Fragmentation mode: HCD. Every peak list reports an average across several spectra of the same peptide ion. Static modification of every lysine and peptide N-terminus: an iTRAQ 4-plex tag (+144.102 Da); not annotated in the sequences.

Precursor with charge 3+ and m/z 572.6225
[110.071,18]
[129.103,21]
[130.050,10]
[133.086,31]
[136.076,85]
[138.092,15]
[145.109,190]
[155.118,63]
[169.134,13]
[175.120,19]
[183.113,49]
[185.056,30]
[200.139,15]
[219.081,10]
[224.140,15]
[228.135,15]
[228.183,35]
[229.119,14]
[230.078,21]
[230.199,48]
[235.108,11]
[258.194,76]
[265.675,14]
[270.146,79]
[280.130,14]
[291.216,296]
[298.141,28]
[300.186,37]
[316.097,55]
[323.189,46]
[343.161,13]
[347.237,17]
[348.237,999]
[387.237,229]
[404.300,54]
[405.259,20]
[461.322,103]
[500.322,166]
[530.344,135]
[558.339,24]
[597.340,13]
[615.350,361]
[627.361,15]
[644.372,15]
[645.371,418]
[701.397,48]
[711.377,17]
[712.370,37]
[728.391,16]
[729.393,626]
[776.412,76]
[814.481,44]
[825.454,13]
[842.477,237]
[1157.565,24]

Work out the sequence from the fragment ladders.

The precursor, m/z 572.6225 with charge state 3+, has neutral mass 1714.846 Da.

Take water plus a proton (19.018) as the start and read the y series from the C-terminus:
y1 291.216: +272.198 = K(+144.10)
y2 348.237: +57.021 = G
y3 461.322: +113.085 = L/I
Step from the last y ion to MH+: 1254.53 = a gap that this step does not resolve

b-ion series, N-terminus onward, starting at 1.007 (a proton):
b1 258.194: +257.187 = L/I with the terminal +144.10
b2 387.237: +129.043 = E
b3 500.322: +113.085 = L/I
b4 615.350: +115.028 = D
b5 729.393: +114.043 = N
b6 842.477: +113.084 = L/I

From b 842.477, y 461.322 and the neutral mass: 413.06 = a gap that this step does not resolve

Putting the steps together: LELDNL(413.06 Da)LGK. This is not a full sequence. I and L are not distinguished.

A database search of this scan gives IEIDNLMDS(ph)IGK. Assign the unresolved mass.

413.06: MDS(ph), 413.066 by calculation
Peptide mass: 1714.846 Da (calculated).

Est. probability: 99%
Labelled peaks: 145.109 = intact tag, 200.139 = int. NL-CO, 228.135 = int. NL, 229.119 = int. ID, 230.078 = int. DN, 230.199 = a1, 258.194 = b1, 265.675 = y4-H3PO4²⁺, 291.216 = y1, 323.189 = y5-H3PO4²⁺, 343.161 = int. IDN, 348.237 = y2, 387.237 = b2, 461.322 = y3, 500.322 = b3, 530.344 = y4-H3PO4, 597.340 = b4-H2O, 615.350 = b4, 645.371 = y5-H3PO4, 701.397 = a5, 711.377 = b5-H2O, 712.370 = b5-NH3, 729.393 = b5, 776.412 = y6-H3PO4, 814.481 = a6, 825.454 = b6-NH3, 842.477 = b6, 1157.565 = b9-H3PO4